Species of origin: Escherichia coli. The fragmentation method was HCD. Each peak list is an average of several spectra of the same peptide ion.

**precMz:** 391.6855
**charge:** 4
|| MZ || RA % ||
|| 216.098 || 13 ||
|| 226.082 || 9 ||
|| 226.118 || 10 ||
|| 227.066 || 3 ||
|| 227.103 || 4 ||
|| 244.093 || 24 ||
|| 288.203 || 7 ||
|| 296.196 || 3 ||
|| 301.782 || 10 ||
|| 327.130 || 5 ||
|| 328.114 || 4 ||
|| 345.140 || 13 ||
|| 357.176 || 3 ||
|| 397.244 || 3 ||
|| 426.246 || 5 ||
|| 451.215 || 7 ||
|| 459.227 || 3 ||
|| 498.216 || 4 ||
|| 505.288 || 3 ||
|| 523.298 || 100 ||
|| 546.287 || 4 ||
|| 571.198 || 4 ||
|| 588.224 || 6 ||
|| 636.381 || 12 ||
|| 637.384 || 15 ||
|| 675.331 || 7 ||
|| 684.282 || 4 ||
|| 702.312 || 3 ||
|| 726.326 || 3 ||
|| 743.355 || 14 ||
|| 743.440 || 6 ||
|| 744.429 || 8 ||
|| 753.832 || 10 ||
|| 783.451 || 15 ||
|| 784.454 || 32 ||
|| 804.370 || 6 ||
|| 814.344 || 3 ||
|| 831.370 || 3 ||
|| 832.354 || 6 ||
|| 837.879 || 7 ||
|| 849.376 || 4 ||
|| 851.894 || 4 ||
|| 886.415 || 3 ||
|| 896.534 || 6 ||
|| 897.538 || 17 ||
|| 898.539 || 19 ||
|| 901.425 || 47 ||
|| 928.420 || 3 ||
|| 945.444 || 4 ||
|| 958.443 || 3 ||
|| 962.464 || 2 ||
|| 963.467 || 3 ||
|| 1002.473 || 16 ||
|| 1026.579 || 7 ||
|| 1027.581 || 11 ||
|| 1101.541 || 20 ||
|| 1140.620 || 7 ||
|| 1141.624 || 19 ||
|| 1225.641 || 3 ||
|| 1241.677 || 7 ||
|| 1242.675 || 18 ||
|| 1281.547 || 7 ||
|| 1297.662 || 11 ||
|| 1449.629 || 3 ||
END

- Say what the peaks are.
  y4	426.246
y5 +P	523.298
y6 +I	636.381
y7 +F	783.451
y8 +L	896.534
b2 +NE	244.093
b2-H2O	226.082
b2-NH3	227.066
b3-H3PO4	327.130
a2	216.098
internal NEL	357.176

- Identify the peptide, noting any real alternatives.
  #1 NET[Phospho]NELFIPPGPR (prob. 99%)

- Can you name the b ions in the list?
  b2.

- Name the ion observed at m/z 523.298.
  You are looking at y5 at m/z 523.298, which corresponds to the last 5 residues (PPGPR), charge 1+.

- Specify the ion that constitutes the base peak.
  m/z 523.298: y5, the last 5 residues (PPGPR), charge 1+.

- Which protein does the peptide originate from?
  Energy-dependent translational throttle protein EttA (ettA, P0A9W3), residues 306 to 318.